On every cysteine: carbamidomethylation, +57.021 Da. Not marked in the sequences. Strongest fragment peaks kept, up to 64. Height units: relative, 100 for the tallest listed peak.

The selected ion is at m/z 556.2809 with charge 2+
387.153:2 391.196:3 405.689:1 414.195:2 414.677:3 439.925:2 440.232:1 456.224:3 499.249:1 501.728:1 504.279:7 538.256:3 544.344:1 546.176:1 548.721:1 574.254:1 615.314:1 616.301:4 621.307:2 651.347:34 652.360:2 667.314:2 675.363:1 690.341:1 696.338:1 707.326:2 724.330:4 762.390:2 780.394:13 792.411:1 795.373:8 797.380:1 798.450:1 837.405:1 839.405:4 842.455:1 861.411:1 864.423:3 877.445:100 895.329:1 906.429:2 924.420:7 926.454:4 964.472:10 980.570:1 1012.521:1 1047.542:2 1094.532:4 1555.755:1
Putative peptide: FSPEFIESR
How sure: 0.99
Chemical formula: C51H74N12O16; Calculated mass: 1110.5346 Da; Precursor mass error: +11.4 ppm; Intensity explained: 66%; Backbone bonds with an ion: 6 of 8; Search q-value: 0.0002; Precursor neutral mass: 1110.547 Da
Fragment annotation: 391.20 (y3), 504.28 (y4), 616.30 (int PEFIE), 651.35 (y5), 762.39 (y6-H2O), 780.39 (y6), 877.45 (y7), 964.47 (y8)

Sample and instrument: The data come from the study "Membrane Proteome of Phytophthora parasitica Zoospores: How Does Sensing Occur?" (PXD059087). Organism(s): Phytophthora nicotianae. Sample details: material: zoospore flagella membrane fraction; time: zoospore stage; medium: V8 liquid medium, then 2% water agar for 7 days, zoospores released in water; extract: membrane-enriched (Mem-PER), SDS-PAGE gel band in-gel tryptic digest. The protease here was trypsin. Data acquired on timsTOF Pro.